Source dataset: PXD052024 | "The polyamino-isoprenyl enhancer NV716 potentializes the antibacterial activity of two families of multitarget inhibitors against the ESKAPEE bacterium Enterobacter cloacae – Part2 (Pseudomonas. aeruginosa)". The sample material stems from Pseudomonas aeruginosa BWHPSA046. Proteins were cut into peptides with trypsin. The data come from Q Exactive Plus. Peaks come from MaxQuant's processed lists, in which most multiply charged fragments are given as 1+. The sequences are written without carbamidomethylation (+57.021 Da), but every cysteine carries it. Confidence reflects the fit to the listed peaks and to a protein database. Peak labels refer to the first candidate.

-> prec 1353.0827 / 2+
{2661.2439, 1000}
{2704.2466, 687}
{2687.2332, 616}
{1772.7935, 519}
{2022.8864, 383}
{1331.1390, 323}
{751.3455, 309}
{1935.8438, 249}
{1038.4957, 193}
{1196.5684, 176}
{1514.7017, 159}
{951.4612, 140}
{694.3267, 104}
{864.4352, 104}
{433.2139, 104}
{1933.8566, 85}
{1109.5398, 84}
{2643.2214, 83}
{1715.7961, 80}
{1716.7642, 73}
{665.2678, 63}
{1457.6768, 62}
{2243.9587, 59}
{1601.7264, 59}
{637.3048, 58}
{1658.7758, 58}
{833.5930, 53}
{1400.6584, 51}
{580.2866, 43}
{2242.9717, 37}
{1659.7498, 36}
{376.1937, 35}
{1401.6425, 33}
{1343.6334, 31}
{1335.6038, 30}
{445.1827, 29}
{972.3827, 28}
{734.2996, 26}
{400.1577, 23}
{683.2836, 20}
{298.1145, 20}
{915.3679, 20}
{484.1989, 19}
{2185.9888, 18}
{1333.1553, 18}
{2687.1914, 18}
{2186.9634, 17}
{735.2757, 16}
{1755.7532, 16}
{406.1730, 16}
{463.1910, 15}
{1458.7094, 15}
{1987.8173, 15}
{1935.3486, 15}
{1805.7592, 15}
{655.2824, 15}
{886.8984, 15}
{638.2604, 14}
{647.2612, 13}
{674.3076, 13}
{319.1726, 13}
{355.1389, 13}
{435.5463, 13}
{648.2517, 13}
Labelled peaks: 298.11 [b5-H2O]; 319.17 [y3]; 376.19 [y4]; 433.21 [y5]; 445.18 [b6-H2O]; 463.19 [b6]; 580.29 [y6]; 637.30 [y7]; 655.28 [a8]; 665.27 [b8-H2O]; 683.28 [b8]; 694.33 [y8]; 751.35 [y9]; 864.44 [y10]; 886.90 [y22^2]; 915.37 [b10-H2O]; 951.46 [y11]; 972.38 [b11-H2O]; 1038.50 [y12]; 1109.54 [y13]; 1196.57 [y14]; 1343.63 [y15]; 1400.66 [y16]; 1457.68 [y17]; 1514.70 [y18]; 1601.73 [y19]; 1658.78 [y20]; 1715.80 [y21]; 1755.75 [y22-NH3]; 1772.79 [y22]; 1935.84 [y23]; 2022.89 [y24]; 2242.97 [y26]; 2243.96 [y26 M+1]
Top candidate: GGGGSFGYSYGGGSGGGFSASSLGGGFGGGSR
Est. probability: 99%
PTMs: none | Elemental formula: C115H161N35O42 | Calculated mass: 2704.1538 Da | Explained intensity: 50% | Protein match: Keratin, type I cytoskeletal 9 (KRT9, P35527) | Position in protein: 64-95 | Organism: Homo sapiens | Order not shown by the fragments: G1-F6, G7-Y8, G30-R32